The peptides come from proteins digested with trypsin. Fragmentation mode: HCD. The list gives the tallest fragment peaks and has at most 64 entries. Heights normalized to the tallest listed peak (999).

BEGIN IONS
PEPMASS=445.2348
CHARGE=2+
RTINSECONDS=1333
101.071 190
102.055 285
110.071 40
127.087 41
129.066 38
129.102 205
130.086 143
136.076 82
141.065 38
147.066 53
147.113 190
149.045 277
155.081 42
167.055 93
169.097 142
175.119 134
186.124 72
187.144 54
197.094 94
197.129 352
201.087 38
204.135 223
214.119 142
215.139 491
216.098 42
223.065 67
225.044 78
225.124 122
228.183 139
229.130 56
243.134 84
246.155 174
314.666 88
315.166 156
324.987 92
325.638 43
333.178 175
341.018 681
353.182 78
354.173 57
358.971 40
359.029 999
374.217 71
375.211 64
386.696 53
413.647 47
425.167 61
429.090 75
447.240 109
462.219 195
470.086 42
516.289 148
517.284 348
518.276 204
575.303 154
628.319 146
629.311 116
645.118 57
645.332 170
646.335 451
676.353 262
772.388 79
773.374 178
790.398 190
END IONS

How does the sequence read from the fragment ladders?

The precursor ion at m/z 445.2348 carries charge 2+, so its neutral mass is 888.455 Da.

For the y series, read from the C-terminus and start from water plus a proton (19.018):
y1 147.113: +128.095 = K
y2 204.135: +57.022 = G
y3 333.178: +129.043 = E
y4 462.219: +129.041 = E
y5 575.303: +113.084 = L/I
y6 676.353: +101.050 = T
y7 790.398: +114.045 = N
Difference between MH+ and the last y ion: 99.06 = V

Stepping through the b ions from the N-terminus, beginning from a proton (1.007):
b2 214.119: +213.112 = a mass that would fit G + R, or N + V
b3 315.166: +101.047 = T

This spectrum was matched to VNTLEEGK, which has a computed mass of 888.455 Da. Telling L from I takes more than these masses.

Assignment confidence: confident
Assigned peaks: 102.055 -> immonium E, 129.102 -> y1-H2O, 130.086 -> y1-NH3, 147.113 -> y1, 186.124 -> a2, 197.094 -> b2-NH3, 204.135 -> y2, 214.119 -> b2, 315.166 -> b3, 333.178 -> y3, 386.696 -> y7-H2O++, 462.219 -> y4, 575.303 -> y5, 676.353 -> y6, 772.388 -> y7-H2O, 773.374 -> y7-NH3, 790.398 -> y7